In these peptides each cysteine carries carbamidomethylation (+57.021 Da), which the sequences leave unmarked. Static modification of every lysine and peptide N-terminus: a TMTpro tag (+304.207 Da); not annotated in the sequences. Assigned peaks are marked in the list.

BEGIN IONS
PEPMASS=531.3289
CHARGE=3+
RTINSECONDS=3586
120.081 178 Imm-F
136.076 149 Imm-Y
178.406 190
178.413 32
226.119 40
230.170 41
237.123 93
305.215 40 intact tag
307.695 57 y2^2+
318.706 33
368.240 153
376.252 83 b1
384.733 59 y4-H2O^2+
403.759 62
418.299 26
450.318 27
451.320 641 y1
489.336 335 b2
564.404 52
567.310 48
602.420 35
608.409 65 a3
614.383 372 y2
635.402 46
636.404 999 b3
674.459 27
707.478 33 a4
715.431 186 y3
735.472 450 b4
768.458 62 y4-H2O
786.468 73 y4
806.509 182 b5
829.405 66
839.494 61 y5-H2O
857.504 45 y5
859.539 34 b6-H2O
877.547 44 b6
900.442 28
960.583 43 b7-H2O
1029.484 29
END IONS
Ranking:
1) ALFVAATYK 0.99
Intensity explained: 80%; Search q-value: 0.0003; Source protein: Dolichyl-diphosphooligosaccharide--protein glycosyltransferase subunit 2 (RPN2, P04844); Location: 209-217; Protein's organism: Homo sapiens; Cleavage: one end was not made by the enzyme

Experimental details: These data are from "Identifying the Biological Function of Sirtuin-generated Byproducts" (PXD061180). Taxon: Homo sapiens. Digestion of the proteins employed trypsin. Note that the data were acquired on Orbitrap Fusion Lumos with HCD fragmentation.